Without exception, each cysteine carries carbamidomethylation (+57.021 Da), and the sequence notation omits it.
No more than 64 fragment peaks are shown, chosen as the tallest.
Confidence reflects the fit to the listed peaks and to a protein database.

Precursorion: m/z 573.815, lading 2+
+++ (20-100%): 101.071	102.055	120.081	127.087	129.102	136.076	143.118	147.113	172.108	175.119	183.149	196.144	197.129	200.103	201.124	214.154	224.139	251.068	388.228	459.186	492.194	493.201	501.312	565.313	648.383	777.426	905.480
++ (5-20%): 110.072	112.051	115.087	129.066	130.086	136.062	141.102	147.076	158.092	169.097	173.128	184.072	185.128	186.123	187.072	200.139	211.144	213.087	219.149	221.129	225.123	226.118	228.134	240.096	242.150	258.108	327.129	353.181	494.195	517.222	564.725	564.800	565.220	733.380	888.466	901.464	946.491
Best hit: QLQEFLAAAR
Confidence: confident
Modified residues: none
Molecular formula: C51H83N15O15
Monoisotopic mass: 1145.6193 Da
Explained intensity: 35%
Bond coverage: 7 of 9
Protein match: Uncharacterized protein (D9Q98_002267, A0A9D4Z0S0)
Location: 317-326
Species: Chlorella vulgaris
Measured neutral mass: 1145.615 Da
Stretches of unproven order: Q1-L2
Fragment ions:
175.119,y1
388.228,y4
501.312,y5
648.383,y6
777.426,y7
905.480,y8
242.150,b2
901.464,b8
158.092,y1-17
888.466,y8-17
224.139,b2-18
225.123,b2-17
353.181,b3-17
101.071,a1
214.154,a2
565.313,p-17^2
102.055,E immonium
120.081,F immonium

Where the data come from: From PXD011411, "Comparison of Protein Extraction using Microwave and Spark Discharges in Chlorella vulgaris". Sampled organism(s): Chlorella vulgaris. The study compares protein extraction from the green alga Chlorella vulgaris by classical microwave treatment and by a self-developed spark discharge (plasma), and looks at protein modifications to judge which method is gentler. Proteins were recovered from the supernatant and the pellet, processed either directly after treatment or after 2 h incubation on ice. Enzymatic digestion was performed using trypsin. The measurements used Q Exactive as the mass spectrometer and HCD for fragmentation.